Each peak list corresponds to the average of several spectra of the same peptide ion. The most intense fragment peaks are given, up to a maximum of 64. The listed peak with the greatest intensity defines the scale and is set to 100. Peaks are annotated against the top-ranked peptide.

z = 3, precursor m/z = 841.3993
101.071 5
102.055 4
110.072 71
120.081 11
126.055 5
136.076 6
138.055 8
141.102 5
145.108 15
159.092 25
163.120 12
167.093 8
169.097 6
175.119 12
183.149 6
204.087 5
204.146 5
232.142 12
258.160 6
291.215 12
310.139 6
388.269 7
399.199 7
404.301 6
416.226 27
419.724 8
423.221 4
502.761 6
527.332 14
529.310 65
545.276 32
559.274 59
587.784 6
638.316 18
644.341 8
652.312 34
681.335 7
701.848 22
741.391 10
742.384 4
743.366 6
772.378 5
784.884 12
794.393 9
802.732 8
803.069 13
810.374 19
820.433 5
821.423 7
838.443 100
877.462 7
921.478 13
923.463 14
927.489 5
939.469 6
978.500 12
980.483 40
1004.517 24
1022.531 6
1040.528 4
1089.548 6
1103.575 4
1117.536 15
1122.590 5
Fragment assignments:
102.055  imm. E
110.072  imm. H
120.081  imm. F
145.108  whole tag
159.092  imm. W
175.119  y1
204.146  a1
232.142  b1
310.139  PPD internal
399.199  y4-NH3
416.226  y4
419.724  y8^2
423.221  HWV internal
529.310  y5
559.274  b10^2
644.341  y6
652.312  b11^2
681.335  b6
701.848  b12^2
741.391  y7
742.384  y7 M+1
743.366  b13-H2O^2
810.374  b7
820.433  y8-H2O
821.423  y8-NH3
838.443  y8
921.478  y9-H3PO4
923.463  b8
980.483  b9
1022.531  y10-H3PO4
1089.548  a10
1117.536  b10
Leading candidate: [+144.1021]-SFGSGTELGHWVTT[+79.9663]PPDIPGSR
How sure: 65%
Lower-ranked matches: [+144.1021]-SFGSGTELGHWVT[+79.9663]TPPDIPGSR (confidence 35%)

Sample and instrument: The sample was sourced from Mus musculus. Fragmentation type: HCD.